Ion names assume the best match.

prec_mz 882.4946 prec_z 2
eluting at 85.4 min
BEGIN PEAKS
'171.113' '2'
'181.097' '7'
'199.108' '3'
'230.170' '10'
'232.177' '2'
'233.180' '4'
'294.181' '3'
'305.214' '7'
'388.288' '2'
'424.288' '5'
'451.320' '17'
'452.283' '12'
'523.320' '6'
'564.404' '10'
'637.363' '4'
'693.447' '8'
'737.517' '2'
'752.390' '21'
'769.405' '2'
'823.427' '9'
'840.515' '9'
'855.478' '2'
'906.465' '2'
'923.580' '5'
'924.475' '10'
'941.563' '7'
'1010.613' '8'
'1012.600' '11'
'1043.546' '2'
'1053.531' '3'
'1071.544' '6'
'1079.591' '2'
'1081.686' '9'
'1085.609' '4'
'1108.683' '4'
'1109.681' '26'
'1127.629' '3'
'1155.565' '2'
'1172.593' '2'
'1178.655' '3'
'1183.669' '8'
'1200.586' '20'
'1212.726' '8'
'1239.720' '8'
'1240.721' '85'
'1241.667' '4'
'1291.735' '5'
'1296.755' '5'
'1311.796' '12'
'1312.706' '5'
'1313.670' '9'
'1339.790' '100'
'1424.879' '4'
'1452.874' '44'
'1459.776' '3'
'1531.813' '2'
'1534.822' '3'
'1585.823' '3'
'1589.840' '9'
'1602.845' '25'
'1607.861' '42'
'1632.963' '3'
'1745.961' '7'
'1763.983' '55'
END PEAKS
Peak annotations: 451.320 (y1 +K(tmtpro)), 564.404 (y2 +I), 693.447 (y3 +E), 840.515 (y4 +F), 941.563 (y5 +T), 1012.600 (y6 +A), 1127.629 (y7 +D), 1241.667 (y8 +N), 1312.706 (y9 +A), 452.283 (b1 +(tmtpro)-F), 523.320 (b2 +A), 637.363 (b3 +N), 752.390 (b4 +D), 823.427 (b5 +A), 924.475 (b6 +T), 1071.544 (b7 +F), 1200.586 (b8 +E), 1313.670 (b9 +I), 906.465 (b6-H2O), 1053.531 (b7-H2O), 424.288 (a1), 1043.546 (a7), 1172.593 (a8), 1763.983 (parent), 305.214 (whole tag)
Candidate: (tmtpro)-FANDATFEIK(tmtpro)
Match confidence: 99%
Mods: a TMTpro tag on the N-terminus and a TMTpro tag on K10
Formula: C69[13C]14H128N14[15N]4O23
Explained intensity: 34%
Stretches of unproven order: none

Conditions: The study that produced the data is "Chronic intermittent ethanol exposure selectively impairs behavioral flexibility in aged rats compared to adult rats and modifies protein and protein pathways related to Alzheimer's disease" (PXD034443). The sample analysed here came from Rattus norvegicus. Proteolysis was carried out with trypsin. Instrument | Q Exactive HF.